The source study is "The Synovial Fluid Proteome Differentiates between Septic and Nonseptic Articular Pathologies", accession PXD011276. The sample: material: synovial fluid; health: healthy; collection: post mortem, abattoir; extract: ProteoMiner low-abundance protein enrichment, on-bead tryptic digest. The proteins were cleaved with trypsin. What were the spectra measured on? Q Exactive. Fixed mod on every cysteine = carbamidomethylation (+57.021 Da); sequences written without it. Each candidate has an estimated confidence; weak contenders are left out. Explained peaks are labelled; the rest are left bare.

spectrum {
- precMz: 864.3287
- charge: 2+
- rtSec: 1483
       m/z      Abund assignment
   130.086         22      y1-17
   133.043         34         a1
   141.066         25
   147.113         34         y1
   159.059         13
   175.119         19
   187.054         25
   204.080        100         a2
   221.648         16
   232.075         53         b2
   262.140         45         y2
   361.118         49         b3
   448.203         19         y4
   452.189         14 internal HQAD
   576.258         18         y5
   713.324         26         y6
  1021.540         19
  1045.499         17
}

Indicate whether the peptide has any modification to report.
No, nothing to report.

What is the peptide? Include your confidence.
CAEESCFMHQADDK
Assignment confidence: almost certain, 99%
Runners-up: none close

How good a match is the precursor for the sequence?
+2.5 ppm, based on a calculated m/z of 864.3265.

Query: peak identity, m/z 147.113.
The peak at m/z 147.113 is assigned to y1, which represents the last residue (K), charge 1+.

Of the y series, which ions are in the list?
y1, y2, y4, y5 and y6.

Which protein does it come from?
Complement C3 (C3, A0A9L0RG95), residues 1586 to 1599.